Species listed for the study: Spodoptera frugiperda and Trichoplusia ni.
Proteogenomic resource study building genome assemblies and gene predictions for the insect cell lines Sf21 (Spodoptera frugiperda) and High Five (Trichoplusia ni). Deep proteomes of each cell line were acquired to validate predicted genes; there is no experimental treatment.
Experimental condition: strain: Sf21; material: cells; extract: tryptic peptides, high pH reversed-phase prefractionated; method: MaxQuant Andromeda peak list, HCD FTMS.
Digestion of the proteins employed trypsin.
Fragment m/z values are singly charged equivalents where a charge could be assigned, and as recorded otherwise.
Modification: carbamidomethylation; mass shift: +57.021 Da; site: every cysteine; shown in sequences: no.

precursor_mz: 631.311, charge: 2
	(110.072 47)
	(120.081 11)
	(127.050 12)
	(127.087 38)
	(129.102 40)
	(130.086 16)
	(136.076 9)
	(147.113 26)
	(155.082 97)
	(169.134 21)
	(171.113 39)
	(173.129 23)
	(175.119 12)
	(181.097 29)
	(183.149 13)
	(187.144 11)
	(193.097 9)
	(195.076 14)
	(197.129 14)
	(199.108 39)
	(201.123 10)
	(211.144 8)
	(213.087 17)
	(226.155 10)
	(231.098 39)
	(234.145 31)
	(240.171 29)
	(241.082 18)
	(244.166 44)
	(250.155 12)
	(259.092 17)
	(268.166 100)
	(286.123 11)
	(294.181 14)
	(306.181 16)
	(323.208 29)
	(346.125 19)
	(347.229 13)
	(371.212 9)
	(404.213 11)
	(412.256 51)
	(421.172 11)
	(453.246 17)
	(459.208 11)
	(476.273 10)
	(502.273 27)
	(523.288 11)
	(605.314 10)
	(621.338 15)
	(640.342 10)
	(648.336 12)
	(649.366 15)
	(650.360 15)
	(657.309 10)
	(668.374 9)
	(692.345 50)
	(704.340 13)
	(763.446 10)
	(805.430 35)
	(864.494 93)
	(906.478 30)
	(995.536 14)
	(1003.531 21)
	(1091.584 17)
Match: EEPTISEEISK, probability 0.99
Modified residues: none
Monoisotopic mass: 1260.6085 Da
Intensity explained: 28%
Bonds covered: 9 of 10
Protein: Biorientation of chromosomes in cell division protein 1-like 1 isoform X1 (LOC118270284, A0A9R0D6B9)
Residues: 942-952
Organism: Spodoptera frugiperda
Measured neutral mass: 1260.607 Da
Order not shown by the fragments: none
Ions assigned: y6 (692.345) | y1-18 (129.102) | a2 (231.098) | y7 (805.430) | y2 (234.145) | y8 (906.478) | y9^2 (502.273) | y1 (147.113) | y9 (1003.531) | internal SEE (346.125) | b2-18 (241.082) | b2 (259.092) | y1-17 (130.086) | y3 (347.229) | internal ISEE (459.208) | y4 (476.273) | b6 (657.309) | y5 (605.314)